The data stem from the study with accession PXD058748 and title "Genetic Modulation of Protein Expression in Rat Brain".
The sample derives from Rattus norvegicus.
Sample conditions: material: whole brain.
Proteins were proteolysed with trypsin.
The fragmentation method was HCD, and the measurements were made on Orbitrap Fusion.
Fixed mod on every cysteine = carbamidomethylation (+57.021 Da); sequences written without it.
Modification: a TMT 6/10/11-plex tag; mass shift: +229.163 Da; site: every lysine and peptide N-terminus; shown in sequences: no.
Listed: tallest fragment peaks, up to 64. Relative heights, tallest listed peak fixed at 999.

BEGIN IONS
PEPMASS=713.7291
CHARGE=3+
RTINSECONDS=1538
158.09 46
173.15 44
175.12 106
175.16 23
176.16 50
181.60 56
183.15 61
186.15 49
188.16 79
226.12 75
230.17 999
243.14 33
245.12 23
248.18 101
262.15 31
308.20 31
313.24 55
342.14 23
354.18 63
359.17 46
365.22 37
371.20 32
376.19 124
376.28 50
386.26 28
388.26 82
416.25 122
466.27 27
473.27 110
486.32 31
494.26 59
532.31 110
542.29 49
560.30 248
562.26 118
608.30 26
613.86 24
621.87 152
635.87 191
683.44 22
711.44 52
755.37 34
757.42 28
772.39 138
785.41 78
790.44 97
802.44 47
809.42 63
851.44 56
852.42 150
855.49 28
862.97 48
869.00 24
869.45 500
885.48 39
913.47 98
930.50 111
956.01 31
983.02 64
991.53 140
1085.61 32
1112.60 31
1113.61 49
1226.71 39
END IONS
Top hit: WGSPQQKPPIGENSR, 99%
Molecular formula: C89[13C]8H153N25[15N]2O27 | Calculated monoisotopic mass: 2138.1638 Da | Share of listed intensity explained: 72% | Bonds covered: 11 of 14 | Protein match: GRB2-associated-binding protein 2 (Gab2, Q9EQH1) | Location: 363-377 | Protein's organism: Rattus norvegicus | Measured neutral mass: 2138.165 Da
Ion assignments:
- 230.17: tag ion
- 869.45: y8
- 560.30: b3
- 635.87: b7²⁺
- 852.42: y8-NH3
- 772.39: y7
- 376.19: y3
- 416.25: b1
- 562.26: y5
- 473.27: b2
- 532.31: a3
- 175.12: y1
- 913.47: b6
- 790.44: y12²⁺
- 388.26: a1
- 785.41: b5
- 226.12: int(PQ)
- 354.18: int(PQQ)
- 494.26: int(PPIGE)
- 851.44: y8-H2O
- 711.44: int(PQQK)
- 542.29: b3-H2O
- 158.09: y1-NH3
- 359.17: y3-NH3
- 885.48: a6
- 1226.71: y9
- 365.22: int(PPIG)
- 755.37: y7-NH3
- 486.32: int(QK)
- 308.20: int(PPI)
- 262.15: y2
- 757.42: a5
- 608.30: int(PPIGEN)
- 613.86: y9²⁺
- 245.12: y2-NH3